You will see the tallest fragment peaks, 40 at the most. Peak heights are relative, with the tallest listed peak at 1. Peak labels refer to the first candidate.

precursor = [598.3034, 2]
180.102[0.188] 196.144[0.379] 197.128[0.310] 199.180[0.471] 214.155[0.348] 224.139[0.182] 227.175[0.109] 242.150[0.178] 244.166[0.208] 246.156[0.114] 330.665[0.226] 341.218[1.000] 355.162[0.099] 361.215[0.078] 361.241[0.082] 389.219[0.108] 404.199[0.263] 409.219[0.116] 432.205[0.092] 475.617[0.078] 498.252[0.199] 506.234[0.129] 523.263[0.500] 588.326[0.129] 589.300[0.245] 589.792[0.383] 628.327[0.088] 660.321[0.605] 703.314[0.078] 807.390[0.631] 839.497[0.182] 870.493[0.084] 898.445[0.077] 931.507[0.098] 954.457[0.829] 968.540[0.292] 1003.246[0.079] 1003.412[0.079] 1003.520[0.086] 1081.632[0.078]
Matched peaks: 246.16 [y2] | 409.22 [y3] | 523.26 [y4] | 660.32 [y5] | 330.67 [y5^2] | 807.39 [y6] | 404.20 [y6^2] | 954.46 [y7] | 242.15 [b2] | 389.22 [b3] | 506.23 [y4-17] | 224.14 [b2-18] | 214.16 [a2] | 589.30 [precursor-18^2] | 589.79 [precursor-17^2] | 432.21 [int. FFH]
First choice: QLFFHNYAR [99%]
PTMs: none
Calculated mass: 1194.5934 Da
Precursor mass error: -1.0 ppm
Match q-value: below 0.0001
Protein match: Acetylornithine aminotransferase (argD, P59316)
Species: Chlorobaculum tepidum
Residues whose order the peaks leave open: Q1-L2, A8-R9
Likely interfering peptide: ILEGSVVGVPPK [z=2] - 227.18 [b2] | 244.17 [y2] | 341.22 [y3] | 839.50 [y9] | 968.54 [y10] | 1081.63 [y11]

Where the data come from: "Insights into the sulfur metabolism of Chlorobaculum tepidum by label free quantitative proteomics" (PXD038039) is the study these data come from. Sample origin: Chlorobaculum tepidum TLS. Sample details: material: whole cell lysate; time: 40 hours post incubation. Cleaved with trypsin. MS2 fragmentation method: HCD.